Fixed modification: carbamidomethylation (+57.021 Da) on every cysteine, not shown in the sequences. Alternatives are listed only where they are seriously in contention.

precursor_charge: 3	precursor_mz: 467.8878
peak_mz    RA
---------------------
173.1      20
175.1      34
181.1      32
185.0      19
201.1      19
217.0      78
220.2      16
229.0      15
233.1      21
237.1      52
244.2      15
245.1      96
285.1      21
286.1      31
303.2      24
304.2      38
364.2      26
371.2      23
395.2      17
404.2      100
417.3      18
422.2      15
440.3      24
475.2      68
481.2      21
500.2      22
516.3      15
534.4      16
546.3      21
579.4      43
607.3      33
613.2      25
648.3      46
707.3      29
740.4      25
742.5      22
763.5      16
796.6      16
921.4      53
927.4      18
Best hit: DEVHPYGEATQR - 0.99
Theoretical neutral mass: 1400.6321 Da | Error: +6.8 ppm | Precursor neutral mass: 1400.642 Da
Annotation: y1 (175.1), a2 (217.0), b2 (245.1), y2-H2O (285.1), y2-NH3 (286.1), y2 (303.2), b6^2 (371.2), y3 (404.2), y4 (475.2), b4 (481.2), b9^2 (500.2), y10^2 (579.4), y8 (921.4), b8 (927.4)

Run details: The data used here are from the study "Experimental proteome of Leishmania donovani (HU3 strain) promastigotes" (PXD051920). The sample material stems from Leishmania donovani. Conditions of this sample: strain: HU3; material: promastigote cells; time: mid-logarithmic growth phase; medium: RPMI with 10% fetal bovine serum and hemin. The protease used was trypsin. The instrument in this experiment was LTQ Orbitrap Velos. Fragment masses are of low resolution, good to about 0.5 m/z.